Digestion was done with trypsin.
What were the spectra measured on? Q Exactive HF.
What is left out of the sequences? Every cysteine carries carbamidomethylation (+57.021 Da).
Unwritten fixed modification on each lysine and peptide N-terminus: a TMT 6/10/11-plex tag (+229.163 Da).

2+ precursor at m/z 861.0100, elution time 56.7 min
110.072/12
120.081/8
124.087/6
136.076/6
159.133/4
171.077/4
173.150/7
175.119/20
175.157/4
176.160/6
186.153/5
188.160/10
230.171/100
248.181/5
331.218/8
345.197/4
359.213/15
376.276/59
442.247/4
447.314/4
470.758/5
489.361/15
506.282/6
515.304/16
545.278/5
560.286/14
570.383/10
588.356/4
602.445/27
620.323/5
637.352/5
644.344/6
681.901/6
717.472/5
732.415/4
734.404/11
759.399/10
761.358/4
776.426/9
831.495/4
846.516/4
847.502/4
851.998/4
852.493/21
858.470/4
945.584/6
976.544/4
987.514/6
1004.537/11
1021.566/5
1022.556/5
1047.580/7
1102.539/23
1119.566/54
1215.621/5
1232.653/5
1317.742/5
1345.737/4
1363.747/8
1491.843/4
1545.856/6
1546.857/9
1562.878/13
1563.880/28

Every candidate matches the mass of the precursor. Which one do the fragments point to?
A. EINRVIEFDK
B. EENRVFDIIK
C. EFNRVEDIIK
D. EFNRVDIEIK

Best fit: C
Count the b and y ions that match: 4 for A, 11 for B, 16 for C and 11 for D.

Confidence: high, 99%
Ion assignments: 376.28 (y1), 489.36 (y2), 602.45 (y3), 717.47 (y4), 846.52 (y5), 945.58 (y6), 681.90 (y9 2+), 359.21 (b1), 506.28 (b2), 620.32 (b3), 776.43 (b4), 1004.54 (b6), 1119.57 (b7), 560.29 (b7 2+), 1232.65 (b8), 1345.74 (b9), 759.40 (b4-NH3), 858.47 (b5-NH3), 987.51 (b6-NH3), 1102.54 (b7-NH3), 1215.62 (b8-NH3), 331.22 (a1), 976.54 (a6), 1317.74 (a9), 852.00 (precursor-H2O 2+), 852.49 (precursor-NH3 2+), 120.08 (imm F), 230.17 (whole tag)